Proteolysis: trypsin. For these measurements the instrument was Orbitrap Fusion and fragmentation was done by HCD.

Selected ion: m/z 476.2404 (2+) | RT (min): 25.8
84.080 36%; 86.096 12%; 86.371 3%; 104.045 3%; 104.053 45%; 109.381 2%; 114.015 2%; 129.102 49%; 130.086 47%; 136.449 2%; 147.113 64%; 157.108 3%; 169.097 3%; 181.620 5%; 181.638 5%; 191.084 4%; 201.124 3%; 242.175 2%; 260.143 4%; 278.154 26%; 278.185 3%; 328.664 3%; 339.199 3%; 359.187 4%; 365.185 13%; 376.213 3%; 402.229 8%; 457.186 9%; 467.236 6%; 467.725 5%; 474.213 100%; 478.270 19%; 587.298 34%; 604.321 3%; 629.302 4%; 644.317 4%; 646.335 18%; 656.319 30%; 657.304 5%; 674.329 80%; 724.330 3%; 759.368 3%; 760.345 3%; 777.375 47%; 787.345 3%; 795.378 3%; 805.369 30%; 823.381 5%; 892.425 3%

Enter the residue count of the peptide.
Its length is 8 residues.

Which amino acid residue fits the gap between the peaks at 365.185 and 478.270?
The spacing comes out at 113.085. That corresponds to leucine or isoleucine (L/I), residue mass 113.084.

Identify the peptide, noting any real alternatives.
RAMDLSMK - 0.99

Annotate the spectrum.
84.080 [imm(K-NH3)], 86.096 [imm(L/I)], 104.053 [imm(M)], 129.102 [y1-H2O], 130.086 [y1-NH3], 147.113 [y1], 201.124 [internal-LS], 260.143 [y2-H2O], 278.154 [y2], 328.664 [b6-H2O^2], 359.187 [b3], 365.185 [y3], 457.186 [b4-NH3], 467.236 [precursor-H2O^2], 467.725 [precursor-NH3^2], 474.213 [b4], 478.270 [y4], 587.298 [b5], 646.335 [a6], 656.319 [b6-H2O], 657.304 [b6-NH3], 674.329 [b6], 724.330 [y6], 777.375 [a7], 795.378 [y7], 805.369 [b7]

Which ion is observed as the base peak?
m/z 474.213, ion b4, the first 4 residues (RAMD), charge 1+.

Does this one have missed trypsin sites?
The number of missed sites is 1: after R1.

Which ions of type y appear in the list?
y1, y2, y3, y4, y6 and y7.

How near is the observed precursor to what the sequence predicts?
The m/z should be 476.2412 in theory, so the error is -1.6 ppm.